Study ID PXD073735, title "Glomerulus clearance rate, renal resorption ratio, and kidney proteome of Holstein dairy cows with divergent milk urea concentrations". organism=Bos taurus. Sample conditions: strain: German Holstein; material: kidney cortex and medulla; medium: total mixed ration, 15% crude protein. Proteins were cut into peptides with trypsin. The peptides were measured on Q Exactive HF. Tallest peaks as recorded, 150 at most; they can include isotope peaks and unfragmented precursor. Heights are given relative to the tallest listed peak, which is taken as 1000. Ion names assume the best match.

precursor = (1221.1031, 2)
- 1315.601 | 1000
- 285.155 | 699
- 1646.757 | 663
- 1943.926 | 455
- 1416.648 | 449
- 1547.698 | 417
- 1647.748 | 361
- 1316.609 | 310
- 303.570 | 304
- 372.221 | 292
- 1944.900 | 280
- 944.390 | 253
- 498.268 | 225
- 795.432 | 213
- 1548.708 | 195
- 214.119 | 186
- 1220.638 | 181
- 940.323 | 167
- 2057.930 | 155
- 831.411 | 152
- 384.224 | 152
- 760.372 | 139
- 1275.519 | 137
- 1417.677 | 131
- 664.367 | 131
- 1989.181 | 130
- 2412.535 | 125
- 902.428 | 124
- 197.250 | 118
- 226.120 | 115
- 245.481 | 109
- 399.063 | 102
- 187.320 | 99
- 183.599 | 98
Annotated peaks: y3 372.221; y6 760.372; y7 831.411; y8 902.428; y12 1315.601; y13 1416.648; y14 1547.698; y15 1646.757; y18 1943.926; b2 214.119; b3 285.155; b4 384.224; b5 498.268; b8 795.432; internal-PQ 226.120; y12 13C 1316.609; y14 13C 1548.708; y15 13C 1647.748
Proposed sequence: VNAVNPTVVMTPMGQAAWSDPQK 99%
Precursor mass error: +1.5 ppm; Explained intensity: 71%; Source protein: L-xylulose reductase (DCXR, Q1JP75)